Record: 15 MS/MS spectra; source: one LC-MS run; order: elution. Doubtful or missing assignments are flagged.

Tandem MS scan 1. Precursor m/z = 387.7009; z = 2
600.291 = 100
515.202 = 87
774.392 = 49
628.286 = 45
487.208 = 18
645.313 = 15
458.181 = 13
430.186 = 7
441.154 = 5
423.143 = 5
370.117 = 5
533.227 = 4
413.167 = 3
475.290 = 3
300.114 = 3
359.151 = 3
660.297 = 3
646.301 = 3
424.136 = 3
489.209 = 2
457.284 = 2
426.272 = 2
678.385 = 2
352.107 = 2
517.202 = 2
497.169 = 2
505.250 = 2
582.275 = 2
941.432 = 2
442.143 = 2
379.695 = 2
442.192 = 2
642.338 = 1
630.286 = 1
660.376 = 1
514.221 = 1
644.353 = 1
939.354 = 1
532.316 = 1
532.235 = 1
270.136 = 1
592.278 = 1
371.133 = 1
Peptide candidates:
- C(+39.99)RSAGIK [weak]
Fragment assignments: 300.114: b2, 359.151: a3, 370.117: b3-NH3, 430.186: a4, 441.154: b4-NH3, 458.181: b4, 475.290: y5, 487.208: a5, 515.202: b5, 600.291: a6, 628.286: b6, 774.392: p

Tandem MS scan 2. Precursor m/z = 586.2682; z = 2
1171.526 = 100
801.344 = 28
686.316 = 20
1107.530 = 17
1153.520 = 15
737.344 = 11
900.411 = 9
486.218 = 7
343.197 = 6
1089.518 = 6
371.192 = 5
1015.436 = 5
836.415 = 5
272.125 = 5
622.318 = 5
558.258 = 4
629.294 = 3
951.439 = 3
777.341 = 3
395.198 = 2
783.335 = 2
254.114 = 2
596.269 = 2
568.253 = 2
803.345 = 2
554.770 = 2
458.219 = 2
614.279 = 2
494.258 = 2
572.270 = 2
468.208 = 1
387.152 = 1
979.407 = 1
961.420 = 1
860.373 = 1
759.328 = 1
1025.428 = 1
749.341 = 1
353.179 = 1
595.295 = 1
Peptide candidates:
- (+27.99)-KDVDGAYM(+15.99)TK [strong]
PTMs: formylation on the N-terminus and oxidation on M8; Cleavages seen: 8 of 9
Fragment assignments: 254.114: b2-H2O, 272.125: b2, 343.197: a3, 353.179: b3-H2O, 371.192: b3, 387.152: DVDG internal, 395.198: y3, 468.208: b4-H2O, 486.218: b4, 494.258: y4-CH4SO, 558.258: y4, 596.269: b6-H2O, 614.279: b6, 622.318: y6-CH4SO, 629.294: y5, 686.316: y6, 737.344: y7-CH4SO, 749.341: a7, 759.328: b7-H2O, 777.341: b7, 783.335: y7-H2O, 801.344: y7, 836.415: y8-CH4SO, 860.373: b8-CH4SO, 900.411: y8, 951.439: y9-CH4SO, 961.420: b9-CH4SO, 1015.436: y9, 1025.428: b9, 1171.526: p

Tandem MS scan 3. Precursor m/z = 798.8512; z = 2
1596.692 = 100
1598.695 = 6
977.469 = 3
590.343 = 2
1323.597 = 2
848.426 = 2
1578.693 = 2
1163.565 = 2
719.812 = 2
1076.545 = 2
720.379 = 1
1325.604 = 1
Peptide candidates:
- SADC(+57.02)SVEEEPW(+3.99)KR [very weak]
Fragment assignments: 590.343: y4, 719.812: y11++, 848.426: y6, 977.469: y7, 1076.545: y8, 1163.565: y9, 1323.597: y10, 1596.692: p

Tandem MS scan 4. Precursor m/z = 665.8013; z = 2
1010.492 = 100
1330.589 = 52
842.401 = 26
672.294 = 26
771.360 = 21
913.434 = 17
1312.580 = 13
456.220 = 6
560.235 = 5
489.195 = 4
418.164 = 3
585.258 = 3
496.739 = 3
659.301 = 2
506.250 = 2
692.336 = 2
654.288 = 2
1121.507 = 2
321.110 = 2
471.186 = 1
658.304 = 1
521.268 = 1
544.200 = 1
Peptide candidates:
- (+27.99)-YEPAAVSEHGDK [strong]
PTMs: formylation on the N-terminus; Cleavages seen: 7 of 11
Fragment assignments: 321.110: b2, 418.164: b3, 456.220: y4, 471.186: b4-H2O, 489.195: b4, 496.739: y10-H2O++, 560.235: b5, 585.258: y5, 654.288: y6-H2O, 659.301: b6, 672.294: y6, 771.360: y7, 842.401: y8, 913.434: y9, 1010.492: y10, 1121.507: y11-H2O, 1330.589: p

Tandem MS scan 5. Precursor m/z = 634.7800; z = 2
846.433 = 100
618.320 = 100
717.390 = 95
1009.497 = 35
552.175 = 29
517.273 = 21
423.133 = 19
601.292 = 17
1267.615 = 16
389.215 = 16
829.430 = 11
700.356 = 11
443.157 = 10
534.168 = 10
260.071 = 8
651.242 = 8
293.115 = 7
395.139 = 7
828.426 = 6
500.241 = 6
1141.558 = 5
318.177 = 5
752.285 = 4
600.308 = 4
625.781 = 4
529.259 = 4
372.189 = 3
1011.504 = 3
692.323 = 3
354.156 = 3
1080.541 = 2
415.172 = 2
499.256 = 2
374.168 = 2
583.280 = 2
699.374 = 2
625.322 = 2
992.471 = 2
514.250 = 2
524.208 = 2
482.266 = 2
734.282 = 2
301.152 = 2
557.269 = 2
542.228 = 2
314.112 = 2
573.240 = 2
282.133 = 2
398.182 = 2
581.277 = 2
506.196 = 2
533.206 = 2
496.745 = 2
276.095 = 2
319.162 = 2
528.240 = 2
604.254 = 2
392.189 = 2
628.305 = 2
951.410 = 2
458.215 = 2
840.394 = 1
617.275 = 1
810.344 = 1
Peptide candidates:
- (+27.99)-C(+57.02)AYEVTQANGK [strong]
PTMs: formylation on the N-terminus and carbamidomethylation on C1; Cleavages seen: 8 of 10
Fragment assignments: 260.071: b2, 293.115: YE internal, 301.152: y3-NH3, 318.177: y3, 372.189: y4-NH3, 389.215: y4, 395.139: a3, 423.133: b3, 500.241: y5-NH3, 517.273: y5, 534.168: b4-H2O, 552.175: b4, 600.308: y6-H2O, 601.292: y6-NH3, 618.320: y6, 625.781: p-H2O++, 651.242: b5, 699.374: y7-H2O, 700.356: y7-NH3, 717.390: y7, 734.282: b6-H2O, 752.285: b6, 828.426: y8-H2O, 846.433: y8, 992.471: y9-NH3, 1009.497: y9, 1080.541: y10

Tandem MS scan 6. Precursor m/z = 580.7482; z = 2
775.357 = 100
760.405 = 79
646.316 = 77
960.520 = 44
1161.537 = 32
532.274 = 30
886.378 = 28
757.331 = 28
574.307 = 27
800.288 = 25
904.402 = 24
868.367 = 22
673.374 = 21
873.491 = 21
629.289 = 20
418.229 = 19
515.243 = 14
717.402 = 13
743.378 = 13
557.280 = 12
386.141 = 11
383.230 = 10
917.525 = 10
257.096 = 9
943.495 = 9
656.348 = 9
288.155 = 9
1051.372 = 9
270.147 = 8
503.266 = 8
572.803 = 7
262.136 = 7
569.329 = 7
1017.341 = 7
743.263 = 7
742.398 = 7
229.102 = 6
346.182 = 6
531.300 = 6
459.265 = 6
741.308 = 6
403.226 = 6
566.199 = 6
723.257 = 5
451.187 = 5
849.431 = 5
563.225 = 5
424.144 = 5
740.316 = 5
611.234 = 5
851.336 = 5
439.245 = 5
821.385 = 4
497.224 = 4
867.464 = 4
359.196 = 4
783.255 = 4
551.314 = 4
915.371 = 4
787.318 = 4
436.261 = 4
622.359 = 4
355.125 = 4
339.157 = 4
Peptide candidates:
- C(+39.99)LEENNGVDK [very weak]
- C(+39.99)IEENNGVDK [very weak]
The sequence fits with Ile and with Leu.
Fragment assignments, assuming the first: 229.102: a2, 257.096: b2, 262.136: y2, 386.141: b3, 418.229: y4, 515.243: y5-NH3, 532.274: y5, 629.289: y6-NH3, 646.316: y6, 743.263: b6, 775.357: y7, 783.255: b7-NH3, 800.288: b7, 904.402: y8

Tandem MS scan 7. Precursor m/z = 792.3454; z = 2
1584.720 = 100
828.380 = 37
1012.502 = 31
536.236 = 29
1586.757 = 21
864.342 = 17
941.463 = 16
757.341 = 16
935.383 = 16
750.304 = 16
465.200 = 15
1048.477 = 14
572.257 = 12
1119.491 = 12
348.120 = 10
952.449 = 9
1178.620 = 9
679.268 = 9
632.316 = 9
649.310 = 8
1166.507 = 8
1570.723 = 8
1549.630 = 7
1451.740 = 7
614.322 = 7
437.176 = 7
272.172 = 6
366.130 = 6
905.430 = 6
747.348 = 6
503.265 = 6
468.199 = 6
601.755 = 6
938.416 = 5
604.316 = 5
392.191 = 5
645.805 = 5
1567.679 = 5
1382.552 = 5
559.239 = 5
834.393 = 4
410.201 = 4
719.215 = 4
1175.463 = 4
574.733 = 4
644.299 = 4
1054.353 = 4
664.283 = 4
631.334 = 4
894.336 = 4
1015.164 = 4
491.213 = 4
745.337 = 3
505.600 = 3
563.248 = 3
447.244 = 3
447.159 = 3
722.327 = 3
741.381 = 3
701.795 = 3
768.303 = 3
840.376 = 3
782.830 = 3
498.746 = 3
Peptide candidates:
- DSYVAIANAC(+57.02)C(+57.02)AP(+15.99)R [weak]
Fragment assignments: 348.120: b3-H2O, 366.130: b3, 465.200: b4, 468.199: y8++, 536.236: b5, 649.310: b6, 679.268: y5, 750.304: y6, 834.393: b8, 864.342: y7, 905.430: b9, 935.383: y8, 1048.477: y9, 1119.491: y10

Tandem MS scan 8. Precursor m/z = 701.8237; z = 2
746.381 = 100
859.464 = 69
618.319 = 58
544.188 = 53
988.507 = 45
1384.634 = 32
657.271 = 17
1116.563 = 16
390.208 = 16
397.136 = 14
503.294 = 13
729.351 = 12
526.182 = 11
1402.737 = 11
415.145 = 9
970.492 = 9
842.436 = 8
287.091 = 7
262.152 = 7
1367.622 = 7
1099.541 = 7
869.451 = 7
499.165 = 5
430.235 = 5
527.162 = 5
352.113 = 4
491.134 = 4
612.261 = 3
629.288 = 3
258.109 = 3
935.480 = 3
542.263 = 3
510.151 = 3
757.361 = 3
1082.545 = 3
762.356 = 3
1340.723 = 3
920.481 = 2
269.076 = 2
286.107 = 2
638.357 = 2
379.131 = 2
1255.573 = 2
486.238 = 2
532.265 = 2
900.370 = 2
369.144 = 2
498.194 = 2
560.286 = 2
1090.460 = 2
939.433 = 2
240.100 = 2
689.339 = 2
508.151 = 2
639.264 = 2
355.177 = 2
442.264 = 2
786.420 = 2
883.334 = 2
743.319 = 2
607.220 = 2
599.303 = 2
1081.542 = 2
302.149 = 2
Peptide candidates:
- (+27.99)-EEQELQDIQSR [moderate]
Fragment assignments: 240.100: EQ-H2O internal, 258.109: EQ internal, 262.152: y2, 269.076: b2-H2O, 287.091: b2, 390.208: y3, 397.136: b3-H2O, 415.145: b3, 430.235: y7++, 486.238: y8-NH3++, 503.294: y4, 526.182: b4-H2O, 527.162: b4-NH3, 544.188: b4, 618.319: y5, 639.264: b5-H2O, 657.271: b5, 729.351: y6-NH3, 746.381: y6, 842.436: y7-NH3, 859.464: y7, 883.334: b7-NH3, 900.370: b7, 970.492: y8-H2O, 988.507: y8, 1099.541: y9-NH3, 1116.563: y9

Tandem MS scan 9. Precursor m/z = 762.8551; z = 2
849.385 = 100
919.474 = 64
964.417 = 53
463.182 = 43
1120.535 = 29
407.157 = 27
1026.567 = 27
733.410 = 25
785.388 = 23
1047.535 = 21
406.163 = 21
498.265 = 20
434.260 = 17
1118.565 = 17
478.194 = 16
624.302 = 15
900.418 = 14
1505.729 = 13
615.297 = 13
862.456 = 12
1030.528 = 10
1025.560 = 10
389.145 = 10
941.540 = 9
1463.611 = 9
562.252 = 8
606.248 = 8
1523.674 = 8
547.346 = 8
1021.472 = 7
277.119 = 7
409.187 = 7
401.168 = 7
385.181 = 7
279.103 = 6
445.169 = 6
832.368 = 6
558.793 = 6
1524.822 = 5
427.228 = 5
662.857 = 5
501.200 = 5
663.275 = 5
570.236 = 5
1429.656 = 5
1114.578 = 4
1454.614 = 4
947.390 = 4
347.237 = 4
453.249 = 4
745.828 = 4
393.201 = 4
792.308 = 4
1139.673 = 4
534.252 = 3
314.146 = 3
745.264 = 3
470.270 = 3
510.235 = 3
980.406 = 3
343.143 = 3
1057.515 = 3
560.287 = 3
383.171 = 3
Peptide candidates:
- (+27.99)-SYQAQGEGEISLSK [moderate]
- S(+27.99)YQAQGEGEISLSK [very weak]
The site of the modification is ambiguous.
Fragment assignments, assuming the first: 385.181: QAQG internal, 389.145: b3-H2O, 407.157: b3, 434.260: y4, 478.194: b4, 547.346: y5, 606.248: b5, 663.275: b6, 733.410: y7, 792.308: b7, 862.456: y8, 919.474: y9, 1047.535: y10, 1118.565: y11

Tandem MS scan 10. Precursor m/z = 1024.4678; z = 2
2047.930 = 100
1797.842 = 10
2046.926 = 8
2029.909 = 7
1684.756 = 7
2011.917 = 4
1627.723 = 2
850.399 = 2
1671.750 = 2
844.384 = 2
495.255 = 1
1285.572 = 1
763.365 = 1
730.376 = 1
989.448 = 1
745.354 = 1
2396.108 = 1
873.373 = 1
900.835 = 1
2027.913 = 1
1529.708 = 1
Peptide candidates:
- SYLGPGSTSPLDNSNNPN(+0.98)GR [weak]
- SYLGPGSTSPLDN(+0.98)SNNPNGR [very weak]
- SYLGPGSTSPLDNSN(+0.98)NPNGR [very weak]
- SYLGPGSTSPLDNSNN(+0.98)PNGR [very weak]
The site of the modification is ambiguous.
Fragment assignments, assuming the first: 745.354: b8-H2O, 763.365: b8, 850.399: b9, 873.373: y8, 1285.572: y12, 1627.723: y16, 1684.756: y17, 1797.842: y18, 2047.930: p

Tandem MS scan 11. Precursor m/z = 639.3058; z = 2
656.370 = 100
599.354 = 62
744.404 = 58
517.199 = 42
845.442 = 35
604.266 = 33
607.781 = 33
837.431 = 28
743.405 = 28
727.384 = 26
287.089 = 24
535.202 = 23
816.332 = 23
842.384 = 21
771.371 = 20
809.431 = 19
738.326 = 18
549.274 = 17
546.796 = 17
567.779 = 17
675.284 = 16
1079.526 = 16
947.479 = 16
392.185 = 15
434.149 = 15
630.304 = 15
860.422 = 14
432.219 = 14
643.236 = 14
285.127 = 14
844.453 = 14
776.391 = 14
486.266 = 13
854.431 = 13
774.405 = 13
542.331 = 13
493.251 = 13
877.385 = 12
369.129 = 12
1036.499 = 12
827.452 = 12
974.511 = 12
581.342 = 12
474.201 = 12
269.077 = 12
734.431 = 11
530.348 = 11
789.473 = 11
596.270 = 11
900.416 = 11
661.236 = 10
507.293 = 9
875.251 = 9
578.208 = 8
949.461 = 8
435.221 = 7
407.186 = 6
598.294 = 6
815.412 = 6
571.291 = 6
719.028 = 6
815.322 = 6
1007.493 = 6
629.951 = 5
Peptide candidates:
- (+27.99)-EEFTSGGPLGQK [strong]
PTMs: formylation on the N-terminus; Cleavages seen: 6 of 11
Fragment assignments: 269.077: b2-H2O, 287.089: b2, 434.149: b3, 517.199: b4-H2O, 535.202: b4, 542.331: y5, 599.354: y6, 630.304: p-H2O++, 656.370: y7, 661.236: b6-H2O, 743.405: y8, 815.322: b8-H2O, 844.453: y9, 974.511: y10-NH3

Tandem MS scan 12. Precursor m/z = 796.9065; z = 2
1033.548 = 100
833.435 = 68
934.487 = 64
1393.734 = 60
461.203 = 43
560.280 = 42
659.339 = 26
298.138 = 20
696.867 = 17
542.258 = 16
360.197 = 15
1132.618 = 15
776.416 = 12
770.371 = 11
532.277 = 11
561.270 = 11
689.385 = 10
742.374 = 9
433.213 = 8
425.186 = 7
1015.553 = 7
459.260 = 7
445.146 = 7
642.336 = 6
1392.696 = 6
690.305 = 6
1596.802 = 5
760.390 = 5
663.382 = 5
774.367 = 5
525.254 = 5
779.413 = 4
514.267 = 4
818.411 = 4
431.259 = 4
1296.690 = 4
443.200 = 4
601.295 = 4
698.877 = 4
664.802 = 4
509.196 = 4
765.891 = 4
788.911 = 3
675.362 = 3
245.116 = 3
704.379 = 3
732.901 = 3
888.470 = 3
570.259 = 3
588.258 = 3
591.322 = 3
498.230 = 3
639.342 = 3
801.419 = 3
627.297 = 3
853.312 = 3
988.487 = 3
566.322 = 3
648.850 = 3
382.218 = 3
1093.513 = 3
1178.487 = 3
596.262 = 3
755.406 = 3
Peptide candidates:
- (+27.99)-TAPYVVTGSVDQTVK [strong]
PTMs: formylation on the N-terminus; Cleavages seen: 8 of 14
Fragment assignments: 298.138: b3, 443.200: b4-H2O, 459.260: PYVV internal, 461.203: b4, 532.277: a5, 542.258: b5-H2O, 560.280: b5, 639.342: y12-H2O++, 659.339: b6, 689.385: y6, 696.867: y13++, 742.374: b7-H2O, 760.390: b7, 776.416: y7, 833.435: y8, 934.487: y9, 1015.553: y10-H2O, 1033.548: y10, 1132.618: y11

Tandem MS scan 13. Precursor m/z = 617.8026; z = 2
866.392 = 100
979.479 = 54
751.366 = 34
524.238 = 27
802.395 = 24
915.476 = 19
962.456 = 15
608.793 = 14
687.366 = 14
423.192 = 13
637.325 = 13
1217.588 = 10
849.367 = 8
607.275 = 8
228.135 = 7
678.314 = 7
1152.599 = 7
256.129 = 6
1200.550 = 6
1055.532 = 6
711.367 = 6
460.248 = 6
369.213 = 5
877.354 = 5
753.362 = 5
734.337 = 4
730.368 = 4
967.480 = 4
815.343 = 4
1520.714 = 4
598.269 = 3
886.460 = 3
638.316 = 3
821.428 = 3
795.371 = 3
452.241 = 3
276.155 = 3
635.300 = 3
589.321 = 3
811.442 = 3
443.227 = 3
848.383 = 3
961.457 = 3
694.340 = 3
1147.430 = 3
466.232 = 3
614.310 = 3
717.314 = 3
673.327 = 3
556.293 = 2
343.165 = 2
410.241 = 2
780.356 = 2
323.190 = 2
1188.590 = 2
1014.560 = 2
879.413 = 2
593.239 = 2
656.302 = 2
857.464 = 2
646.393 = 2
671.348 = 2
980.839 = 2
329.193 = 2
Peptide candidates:
- (+27.99)-QVLDNLTM(+15.99)EK [strong]
PTMs: formylation on the N-terminus and oxidation on M8; Cleavages seen: 7 of 9
Fragment assignments: 228.135: a2, 256.129: b2, 276.155: y2, 369.213: b3, 423.192: y3, 466.232: b4-H2O, 524.238: y4, 608.793: p-H2O++, 637.325: y5, 687.366: y6-CH4SO, 694.340: b6-NH3, 711.367: b6, 734.337: y6-NH3, 751.366: y6, 802.395: y7-CH4SO, 848.383: y7-H2O, 849.367: y7-NH3, 866.392: y7, 915.476: y8-CH4SO, 961.457: y8-H2O, 962.456: y8-NH3, 979.479: y8

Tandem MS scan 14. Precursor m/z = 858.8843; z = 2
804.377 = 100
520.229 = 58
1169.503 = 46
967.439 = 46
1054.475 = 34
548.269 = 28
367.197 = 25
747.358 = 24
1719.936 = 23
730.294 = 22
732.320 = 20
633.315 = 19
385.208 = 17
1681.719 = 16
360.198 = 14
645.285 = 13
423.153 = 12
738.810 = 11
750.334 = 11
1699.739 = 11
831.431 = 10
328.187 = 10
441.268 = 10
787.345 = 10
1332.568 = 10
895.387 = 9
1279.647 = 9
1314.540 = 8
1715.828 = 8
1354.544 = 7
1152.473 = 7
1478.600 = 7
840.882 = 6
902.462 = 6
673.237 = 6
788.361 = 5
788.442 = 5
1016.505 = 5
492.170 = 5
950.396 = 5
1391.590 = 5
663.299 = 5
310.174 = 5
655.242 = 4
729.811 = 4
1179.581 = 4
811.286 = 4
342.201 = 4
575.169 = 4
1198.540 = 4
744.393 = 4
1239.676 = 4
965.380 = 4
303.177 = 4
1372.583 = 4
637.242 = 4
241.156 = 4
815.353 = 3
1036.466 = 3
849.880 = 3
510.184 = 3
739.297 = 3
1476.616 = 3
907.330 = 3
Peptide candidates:
- (+27.99)-LVSGYDSYGNIC(+57.02)GQR [strong]
PTMs: formylation on the N-terminus and carbamidomethylation on C12; Cleavages seen: 12 of 14
Fragment assignments: 241.156: b2, 303.177: y2, 310.174: b3-H2O, 328.187: b3, 360.198: y3, 367.197: b4-H2O, 385.208: b4, 423.153: SGYD internal, 520.229: y4, 548.269: b5, 633.315: y5, 645.285: b6-H2O, 663.299: b6, 729.811: y13-H2O++, 730.294: y13-NH3++, 732.320: b7-H2O, 738.810: y13++, 747.358: y6, 750.334: b7, 787.345: y7-NH3, 804.377: y7, 849.880: p-H2O++, 895.387: b8-H2O, 967.439: y8, 1036.466: y9-H2O, 1054.475: y9, 1152.473: y10-NH3, 1169.503: y10, 1314.540: y11-H2O, 1332.568: y11, 1476.616: y13

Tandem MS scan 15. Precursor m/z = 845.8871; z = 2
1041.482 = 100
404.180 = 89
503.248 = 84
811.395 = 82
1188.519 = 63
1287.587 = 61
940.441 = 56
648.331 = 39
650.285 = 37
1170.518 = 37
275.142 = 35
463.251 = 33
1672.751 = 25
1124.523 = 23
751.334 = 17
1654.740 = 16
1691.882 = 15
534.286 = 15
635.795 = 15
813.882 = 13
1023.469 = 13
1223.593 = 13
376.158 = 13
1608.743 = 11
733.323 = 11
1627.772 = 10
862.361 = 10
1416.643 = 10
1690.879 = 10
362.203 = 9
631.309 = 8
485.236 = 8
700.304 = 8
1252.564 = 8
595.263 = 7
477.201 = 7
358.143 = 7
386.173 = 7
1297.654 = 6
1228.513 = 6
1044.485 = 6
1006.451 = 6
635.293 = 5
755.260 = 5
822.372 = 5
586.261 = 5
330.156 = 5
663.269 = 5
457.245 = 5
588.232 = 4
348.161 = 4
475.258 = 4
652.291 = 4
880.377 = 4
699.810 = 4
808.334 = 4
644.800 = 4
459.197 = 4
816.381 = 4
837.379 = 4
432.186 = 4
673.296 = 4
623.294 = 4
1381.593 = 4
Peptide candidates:
- (+27.99)-FVEVM(+15.99)TEYNATQSK [strong]
PTMs: formylation on the N-terminus and oxidation on M5; Cleavages seen: 10 of 13
Fragment assignments: 275.142: b2, 348.161: VM(+15.99)T internal, 362.203: y3, 386.173: b3-H2O, 404.180: b3, 463.251: y4, 475.258: a4, 477.201: EVM(+15.99)T internal, 485.236: b4-H2O, 503.248: b4, 534.286: y5, 631.309: y6-NH3, 635.293: y11-H2O++, 648.331: y6, 650.285: b5, 699.810: y12-H2O++, 700.304: y12-NH3++, 733.323: b6-H2O, 751.334: b6, 811.395: y7, 813.882: p-CH4SO++, 816.381: b7-CH4SO, 837.379: p-NH3++, 862.361: b7-H2O, 880.377: b7, 940.441: y8, 1023.469: y9-H2O, 1041.482: y9, 1124.523: y10-CH4SO, 1170.518: y10-H2O, 1188.519: y10, 1223.593: y11-CH4SO, 1228.513: b10, 1287.587: y11, 1416.643: y12

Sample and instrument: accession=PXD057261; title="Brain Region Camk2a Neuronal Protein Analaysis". The sample derives from Mus musculus. Brain tissue sonicated in urea/SDS lysis buffer, lipid and nucleic acid removal, pre-clearing, enrichment of azide-labelled proteins on DBCO agarose beads, digestion, desalting; nanoElute C18 25 cm, 32 min gradient, timsTOF Pro DDA-PASEF. The sample: extract: BONCAT-labelled protein enrichment (DBCO beads). Proteins were proteolysed with trypsin. Instrument for these spectra: timsTOF Pro.